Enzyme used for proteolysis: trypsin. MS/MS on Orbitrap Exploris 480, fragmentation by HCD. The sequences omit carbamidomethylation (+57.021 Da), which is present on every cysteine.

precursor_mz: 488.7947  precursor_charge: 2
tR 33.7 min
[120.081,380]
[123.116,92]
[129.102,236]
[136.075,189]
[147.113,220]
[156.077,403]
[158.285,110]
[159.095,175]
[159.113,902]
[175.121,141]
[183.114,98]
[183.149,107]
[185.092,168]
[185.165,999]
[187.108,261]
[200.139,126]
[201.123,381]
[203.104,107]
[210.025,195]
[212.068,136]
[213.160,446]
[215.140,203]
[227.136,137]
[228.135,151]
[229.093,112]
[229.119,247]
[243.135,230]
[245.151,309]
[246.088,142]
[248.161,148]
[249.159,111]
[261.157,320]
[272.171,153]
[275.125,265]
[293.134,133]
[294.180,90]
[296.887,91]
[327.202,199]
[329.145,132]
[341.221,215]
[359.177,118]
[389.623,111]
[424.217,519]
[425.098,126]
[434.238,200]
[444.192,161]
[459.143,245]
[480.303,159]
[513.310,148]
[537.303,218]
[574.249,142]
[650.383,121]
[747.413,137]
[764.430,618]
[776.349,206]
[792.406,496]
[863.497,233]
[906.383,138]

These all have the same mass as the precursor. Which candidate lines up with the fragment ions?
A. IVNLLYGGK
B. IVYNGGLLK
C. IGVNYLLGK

A

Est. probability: 0.99
Assignments: 129.102 y1-H2O, 136.075 imm Y, 147.113 y1, 185.165 a2, 187.108 y2-NH3, 213.160 b2, 261.157 y3, 327.202 b3, 341.221 NLL internal, 424.217 y4, 537.303 y5, 650.383 y6, 747.413 y7-NH3, 764.430 y7, 863.497 y8